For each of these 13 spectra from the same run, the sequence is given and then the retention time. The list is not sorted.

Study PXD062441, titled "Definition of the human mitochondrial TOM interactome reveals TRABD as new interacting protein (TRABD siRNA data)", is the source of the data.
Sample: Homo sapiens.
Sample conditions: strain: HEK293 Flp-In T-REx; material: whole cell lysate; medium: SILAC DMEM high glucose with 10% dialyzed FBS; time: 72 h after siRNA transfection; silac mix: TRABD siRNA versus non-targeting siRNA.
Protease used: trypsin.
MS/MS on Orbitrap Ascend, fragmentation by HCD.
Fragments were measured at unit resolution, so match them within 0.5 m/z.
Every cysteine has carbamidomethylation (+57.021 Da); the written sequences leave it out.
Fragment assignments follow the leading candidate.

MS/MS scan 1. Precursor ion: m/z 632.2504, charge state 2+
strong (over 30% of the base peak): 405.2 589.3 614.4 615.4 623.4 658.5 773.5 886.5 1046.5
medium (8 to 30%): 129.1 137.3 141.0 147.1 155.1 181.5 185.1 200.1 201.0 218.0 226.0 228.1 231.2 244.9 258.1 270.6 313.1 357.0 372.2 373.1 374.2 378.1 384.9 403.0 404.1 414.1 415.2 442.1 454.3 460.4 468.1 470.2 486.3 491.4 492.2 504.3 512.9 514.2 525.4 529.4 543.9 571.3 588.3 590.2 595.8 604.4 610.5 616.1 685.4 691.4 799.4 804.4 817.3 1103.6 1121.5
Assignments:
| m/z | ion |
|---|---|
| 185.1 | y1+ |
| 200.1 | b2-H2O+ |
| 218.0 | b2+ |
| 313.1 | y2+ |
| 378.1 | b3+ |
| 414.1 | y3+ |
| 491.4 | b4+ |
| 529.4 | y4+ |
| 588.3 | b5-H2O+ |
| 623.4 | precursor-H2O++ |
| 658.5 | y5+ |
| 773.5 | y6+ |
| 886.5 | y7+ |
| 1046.5 | y8+ |
| 1103.6 | y9+ |
Suggested sequence: CGCLDEDTQR(+10.01) (firm, 99%)
Eluted at 17.2 min

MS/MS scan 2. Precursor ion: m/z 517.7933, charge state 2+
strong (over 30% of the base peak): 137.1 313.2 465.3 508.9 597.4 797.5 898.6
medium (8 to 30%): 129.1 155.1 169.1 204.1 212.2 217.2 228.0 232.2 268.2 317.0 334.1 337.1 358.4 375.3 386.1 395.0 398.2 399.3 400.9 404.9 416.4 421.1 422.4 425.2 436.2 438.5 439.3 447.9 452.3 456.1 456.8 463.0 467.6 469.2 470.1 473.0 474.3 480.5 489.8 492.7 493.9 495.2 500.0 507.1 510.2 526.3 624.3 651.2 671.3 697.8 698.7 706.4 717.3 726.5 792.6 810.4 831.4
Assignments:
| m/z | ion |
|---|---|
| 137.1 | y1-H2O+ |
| 155.1 | y1+ |
| 212.2 | y2+ |
| 313.2 | y3+ |
| 421.1 | b4-NH3+ |
| 469.2 | y5+ |
| 508.9 | precursor-H2O++ |
| 526.3 | y6+ |
| 597.4 | y7+ |
| 726.5 | y8+ |
| 797.5 | y9+ |
| 898.6 | y10+ |
Suggested sequence: K(+8.01)TAEAGGVTGK(+8.01) (firm, 99%)
Eluted at 10.9 min

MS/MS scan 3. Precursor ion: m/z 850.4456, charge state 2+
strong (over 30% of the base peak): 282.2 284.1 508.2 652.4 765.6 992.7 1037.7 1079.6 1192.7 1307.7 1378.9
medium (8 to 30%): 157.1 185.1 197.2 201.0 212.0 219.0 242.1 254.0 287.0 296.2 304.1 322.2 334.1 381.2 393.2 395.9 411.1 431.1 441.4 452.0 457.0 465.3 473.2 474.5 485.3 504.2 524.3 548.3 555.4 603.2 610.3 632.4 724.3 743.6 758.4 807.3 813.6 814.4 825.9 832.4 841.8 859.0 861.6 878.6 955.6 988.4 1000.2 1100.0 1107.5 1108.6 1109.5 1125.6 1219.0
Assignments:
| m/z | ion |
|---|---|
| 157.1 | b2-H2O+ |
| 185.1 | y1+ |
| 282.2 | y2+ |
| 322.2 | b3+ |
| 393.2 | b4+ |
| 411.1 | y3+ |
| 508.2 | b5+ |
| 524.3 | y4+ |
| 652.4 | y5+ |
| 765.6 | y6+ |
| 841.8 | precursor-H2O++ |
| 861.6 | y7-NH3+ |
| 878.6 | y7+ |
| 992.7 | y8+ |
| 1079.6 | y9+ |
| 1192.7 | y10+ |
| 1307.7 | y11+ |
| 1378.9 | y12+ |
Suggested sequence: SSFADISNLLQIEPR(+10.01) (firm, 99%)
Eluted at 67.9 min

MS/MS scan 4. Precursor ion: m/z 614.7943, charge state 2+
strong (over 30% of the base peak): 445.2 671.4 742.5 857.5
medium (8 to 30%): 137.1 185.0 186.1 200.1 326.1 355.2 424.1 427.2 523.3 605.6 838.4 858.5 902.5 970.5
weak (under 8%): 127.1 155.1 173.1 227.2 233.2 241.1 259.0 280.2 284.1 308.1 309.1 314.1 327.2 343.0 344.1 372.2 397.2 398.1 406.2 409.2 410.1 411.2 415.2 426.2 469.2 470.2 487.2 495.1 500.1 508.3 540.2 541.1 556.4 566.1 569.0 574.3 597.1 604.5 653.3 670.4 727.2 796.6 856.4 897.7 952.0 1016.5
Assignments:
| m/z | ion |
|---|---|
| 127.1 | b2-H2O+ |
| 185.0 | y1+ |
| 241.1 | b3-H2O+ |
| 259.0 | b3+ |
| 355.2 | b4-NH3+ |
| 372.2 | b4+ |
| 427.2 | y3-H2O+ |
| 445.2 | y3+ |
| 469.2 | b5-H2O+ |
| 487.2 | b5+ |
| 540.2 | b6-H2O+ |
| 574.3 | y4+ |
| 605.6 | precursor-H2O++ |
| 653.3 | y5-H2O+ |
| 671.4 | y5+ |
| 742.5 | y6+ |
| 857.5 | y7+ |
| 858.5 | y7+ 13C |
| 970.5 | y8+ |
Suggested sequence: GSNLDAPEPYR(+10.01) (firm, 99%)
Eluted at 29.7 min

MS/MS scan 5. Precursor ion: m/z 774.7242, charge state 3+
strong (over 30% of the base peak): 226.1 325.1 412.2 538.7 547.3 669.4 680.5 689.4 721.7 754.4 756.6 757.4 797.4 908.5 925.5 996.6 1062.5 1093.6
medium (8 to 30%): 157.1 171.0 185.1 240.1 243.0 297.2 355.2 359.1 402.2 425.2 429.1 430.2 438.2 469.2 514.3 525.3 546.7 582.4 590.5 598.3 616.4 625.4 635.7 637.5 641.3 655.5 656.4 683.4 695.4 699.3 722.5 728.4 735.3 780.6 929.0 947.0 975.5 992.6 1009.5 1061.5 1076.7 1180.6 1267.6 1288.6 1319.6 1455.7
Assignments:
| m/z | ion |
|---|---|
| 171.0 | b2+ |
| 226.1 | y2+ |
| 240.1 | b3-H2O+ |
| 355.2 | y3+ |
| 359.1 | b4+ |
| 402.2 | a5+ |
| 412.2 | b5-H2O+ |
| 430.2 | b5+ |
| 469.2 | y4+ |
| 547.3 | y10++ |
| 598.3 | y5+ |
| 625.4 | y12-H2O++ |
| 669.4 | y6+ |
| 699.3 | b15++ |
| 728.4 | y14++ |
| 754.4 | b8+ |
| 797.4 | y7+ |
| 908.5 | y8-NH3+ |
| 925.5 | y8+ |
| 947.0 | y18++ |
| 975.5 | b20-H2O++ |
| 996.6 | y9+ |
| 1076.7 | y21++ |
| 1093.6 | y10+ |
| 1180.6 | y11+ |
| 1267.6 | y12+ |
| 1455.7 | y14+ |
Suggested sequence: LGSTAPQVLSTSSPAQQAENEAK(+8.01) (firm, 99%)
Eluted at 45.0 min

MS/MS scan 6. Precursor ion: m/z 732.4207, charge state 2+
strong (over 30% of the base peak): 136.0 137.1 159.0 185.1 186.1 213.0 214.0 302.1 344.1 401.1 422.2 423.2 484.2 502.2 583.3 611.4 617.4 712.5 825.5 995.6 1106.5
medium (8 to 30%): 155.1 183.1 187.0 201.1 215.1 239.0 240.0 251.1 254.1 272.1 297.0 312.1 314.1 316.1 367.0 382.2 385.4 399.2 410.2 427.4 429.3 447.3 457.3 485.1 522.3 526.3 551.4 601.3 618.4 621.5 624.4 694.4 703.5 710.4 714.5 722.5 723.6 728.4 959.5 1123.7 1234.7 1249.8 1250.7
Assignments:
| m/z | ion |
|---|---|
| 137.1 | y1-H2O+ |
| 155.1 | y1+ |
| 185.1 | a2+ |
| 251.1 | y2-NH3+ |
| 382.2 | y3-NH3+ |
| 399.2 | y3+ |
| 526.3 | b5+ |
| 611.4 | y5+ |
| 621.5 | b6-H2O+ |
| 694.4 | y6-H2O+ |
| 712.5 | y6+ |
| 723.6 | precursor-H2O++ |
| 825.5 | y7+ |
| 995.6 | y9+ |
| 1123.7 | y10+ |
| 1234.7 | y11-NH3+ |
Suggested sequence: LVQQGLLTPDMLK(+8.01) (firm, 99%)
Eluted at 59.8 min

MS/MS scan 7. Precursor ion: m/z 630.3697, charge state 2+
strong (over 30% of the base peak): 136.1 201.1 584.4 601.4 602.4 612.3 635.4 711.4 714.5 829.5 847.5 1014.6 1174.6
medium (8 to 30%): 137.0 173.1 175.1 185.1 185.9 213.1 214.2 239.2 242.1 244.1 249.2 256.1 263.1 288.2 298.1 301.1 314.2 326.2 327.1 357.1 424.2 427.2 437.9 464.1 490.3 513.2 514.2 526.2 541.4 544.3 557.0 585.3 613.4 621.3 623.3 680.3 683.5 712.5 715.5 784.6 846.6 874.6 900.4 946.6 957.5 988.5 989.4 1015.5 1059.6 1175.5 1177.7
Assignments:
| m/z | ion |
|---|---|
| 173.1 | a2+ |
| 185.1 | y1+ |
| 201.1 | b2+ |
| 314.2 | b3+ |
| 424.2 | y7++ |
| 621.3 | precursor-H2O++ |
| 635.4 | y5+ |
| 847.5 | y7+ |
| 946.6 | y8+ |
| 1059.6 | y9+ |
Suggested sequence: SLLVPDHVITR(+10.01) (firm, 98%)
Eluted at 46.9 min

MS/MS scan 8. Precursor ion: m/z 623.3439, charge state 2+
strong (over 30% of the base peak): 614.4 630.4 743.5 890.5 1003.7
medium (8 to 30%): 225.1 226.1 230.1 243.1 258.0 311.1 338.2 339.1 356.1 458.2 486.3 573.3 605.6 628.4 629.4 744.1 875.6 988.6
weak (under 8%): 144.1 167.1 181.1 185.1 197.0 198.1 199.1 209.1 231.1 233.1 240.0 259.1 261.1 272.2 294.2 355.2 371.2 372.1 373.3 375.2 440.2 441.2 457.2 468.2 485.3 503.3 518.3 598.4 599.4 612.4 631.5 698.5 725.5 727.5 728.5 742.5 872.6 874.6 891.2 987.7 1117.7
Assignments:
| m/z | ion |
|---|---|
| 167.1 | y1-H2O+ |
| 185.1 | y1+ |
| 225.1 | b2-H2O+ |
| 243.1 | b2+ |
| 272.2 | y2+ |
| 338.2 | b3-H2O+ |
| 339.1 | b3-NH3+ |
| 355.2 | y3-H2O+ |
| 356.1 | b3+ or y3-NH3+ |
| 373.3 | y3+ |
| 468.2 | y4-H2O+ |
| 485.3 | b4-H2O+ |
| 486.3 | y4+ or b4-NH3+ |
| 503.3 | b4+ |
| 573.3 | y5+ |
| 598.4 | b5-H2O+ |
| 612.4 | y6-H2O+ |
| 614.4 | precursor-H2O++ |
| 630.4 | y6+ |
| 631.5 | y6+ 13C |
| 725.5 | y7-H2O+ |
| 742.5 | b7-H2O+ |
| 743.5 | y7+ |
| 872.6 | y8-H2O+ |
| 890.5 | y8+ |
| 1003.7 | y9+ |
| 1117.7 | y10+ |
Suggested sequence: QNLFLGSLTSR(+10.01) (firm, 99%)
Eluted at 56.0 min

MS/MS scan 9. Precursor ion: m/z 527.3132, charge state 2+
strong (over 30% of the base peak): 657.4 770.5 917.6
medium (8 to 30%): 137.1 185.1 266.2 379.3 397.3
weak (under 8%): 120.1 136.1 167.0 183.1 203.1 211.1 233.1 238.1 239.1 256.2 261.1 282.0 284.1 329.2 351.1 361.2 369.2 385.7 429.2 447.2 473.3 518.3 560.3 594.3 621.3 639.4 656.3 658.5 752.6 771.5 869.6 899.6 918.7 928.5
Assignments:
| m/z | ion |
|---|---|
| 120.1 | imm F |
| 185.1 | y1+ |
| 266.2 | b2-H2O+ |
| 284.1 | b2+ |
| 329.2 | y5++ |
| 369.2 | a3+ |
| 379.3 | b3-H2O+ |
| 397.3 | b3+ |
| 429.2 | y3-H2O+ |
| 447.2 | y3+ |
| 518.3 | precursor-H2O++ |
| 560.3 | y4+ |
| 639.4 | y5-H2O+ |
| 657.4 | y5+ |
| 658.5 | y5+ 13C |
| 752.6 | y6-H2O+ |
| 770.5 | y6+ |
| 771.5 | y6+ 13C |
| 917.6 | y7+ |
| 918.7 | y7+ 13C |
Suggested sequence: K(+8.01)FLPLFDR(+10.01) (firm, 99%)
Eluted at 53.9 min

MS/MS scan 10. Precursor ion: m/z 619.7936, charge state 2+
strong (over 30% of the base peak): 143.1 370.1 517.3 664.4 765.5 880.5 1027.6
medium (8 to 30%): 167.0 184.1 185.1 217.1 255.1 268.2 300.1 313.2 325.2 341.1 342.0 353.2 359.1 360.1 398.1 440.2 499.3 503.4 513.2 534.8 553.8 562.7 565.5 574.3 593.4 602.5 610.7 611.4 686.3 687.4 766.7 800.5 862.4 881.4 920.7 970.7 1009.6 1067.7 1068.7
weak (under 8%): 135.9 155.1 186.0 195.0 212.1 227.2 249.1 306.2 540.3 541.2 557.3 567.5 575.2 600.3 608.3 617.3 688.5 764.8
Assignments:
| m/z | ion |
|---|---|
| 184.1 | a2+ |
| 185.1 | y1+ |
| 212.1 | b2+ |
| 313.2 | y2+ |
| 341.1 | b3-H2O+ |
| 353.2 | y3-NH3+ |
| 359.1 | b3+ |
| 370.1 | y3+ |
| 499.3 | y4-H2O+ |
| 517.3 | y4+ |
| 557.3 | b5-H2O+ |
| 610.7 | precursor-H2O++ |
| 664.4 | y5+ |
| 765.5 | y6+ |
| 862.4 | y7-H2O+ |
| 880.5 | y7+ |
| 881.4 | y7+ 13C |
| 1027.6 | y8+ |
Suggested sequence: NPFDTFFGQR(+10.01) (firm, 99%)
Eluted at 61.3 min

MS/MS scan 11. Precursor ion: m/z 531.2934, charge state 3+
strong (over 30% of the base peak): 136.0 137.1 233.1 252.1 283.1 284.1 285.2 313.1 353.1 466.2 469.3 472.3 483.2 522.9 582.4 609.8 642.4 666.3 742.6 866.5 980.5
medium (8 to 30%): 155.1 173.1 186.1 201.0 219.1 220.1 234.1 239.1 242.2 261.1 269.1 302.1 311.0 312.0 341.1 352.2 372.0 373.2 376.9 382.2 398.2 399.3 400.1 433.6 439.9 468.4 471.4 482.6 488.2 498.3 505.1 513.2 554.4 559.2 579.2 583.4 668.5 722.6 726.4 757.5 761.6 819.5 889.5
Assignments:
| m/z | ion |
|---|---|
| 137.1 | y1-H2O+ |
| 155.1 | y1+ |
| 233.1 | a2+ |
| 242.2 | y4++ |
| 261.1 | b2+ |
| 269.1 | y2+ |
| 382.2 | y3+ |
| 433.6 | y8++ |
| 483.2 | y4+ |
| 554.4 | y5+ |
| 559.2 | y10++ |
| 609.8 | y11++ |
| 666.3 | y12++ |
| 668.5 | y6+ |
| 726.4 | b6+ |
| 866.5 | y8+ |
| 980.5 | y9+ |
Suggested sequence: FLITHNPTNATLNK(+8.01) (firm, 99%)
Eluted at 40.6 min

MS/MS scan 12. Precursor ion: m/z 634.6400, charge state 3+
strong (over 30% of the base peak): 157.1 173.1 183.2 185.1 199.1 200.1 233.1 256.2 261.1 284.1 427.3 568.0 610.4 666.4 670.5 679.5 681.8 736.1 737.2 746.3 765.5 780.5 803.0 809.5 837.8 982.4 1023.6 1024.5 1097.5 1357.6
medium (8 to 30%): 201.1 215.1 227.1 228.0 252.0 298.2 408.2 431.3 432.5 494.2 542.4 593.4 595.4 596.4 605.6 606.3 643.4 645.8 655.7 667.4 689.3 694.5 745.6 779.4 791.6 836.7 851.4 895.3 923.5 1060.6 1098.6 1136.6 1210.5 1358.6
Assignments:
| m/z | ion |
|---|---|
| 173.1 | a2+ |
| 183.2 | b2-H2O+ |
| 185.1 | y1+ |
| 298.2 | y2+ or b3+ |
| 427.3 | y3+ |
| 431.3 | y10+++ |
| 542.4 | y4+ |
| 568.0 | y14+++ |
| 593.4 | b6-H2O+ |
| 681.8 | y11++ |
| 689.3 | y5+ |
| 746.3 | y12++ |
| 803.0 | y13++ or b14++ |
| 851.4 | y14++ |
| 895.3 | y15++ |
| 923.5 | y7+ |
| 1060.6 | y8+ |
Suggested sequence: LSPLEACAHSFFDELR(+10.01) (firm, 99%)
Eluted at 66.5 min

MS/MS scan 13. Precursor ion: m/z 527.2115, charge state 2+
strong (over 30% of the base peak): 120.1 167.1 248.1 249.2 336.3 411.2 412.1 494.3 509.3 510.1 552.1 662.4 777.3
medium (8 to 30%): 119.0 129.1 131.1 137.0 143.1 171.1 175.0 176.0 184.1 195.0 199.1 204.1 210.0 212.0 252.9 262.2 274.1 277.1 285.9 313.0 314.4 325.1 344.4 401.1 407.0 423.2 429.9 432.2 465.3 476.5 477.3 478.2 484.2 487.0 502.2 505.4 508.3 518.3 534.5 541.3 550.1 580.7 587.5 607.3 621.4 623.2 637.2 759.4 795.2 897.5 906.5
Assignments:
| m/z | ion |
|---|---|
| 167.1 | y1-H2O+ |
| 249.2 | a2+ |
| 277.1 | b2+ |
| 314.4 | y2+ |
| 401.1 | y3+ |
| 502.2 | y4+ |
| 518.3 | precursor-H2O++ |
| 552.1 | b4+ |
| 662.4 | y5+ |
| 777.3 | y6+ |
| 906.5 | y7+ |
Suggested sequence: FEDCTSER(+10.01) (firm, 99%)
Eluted at 14.9 min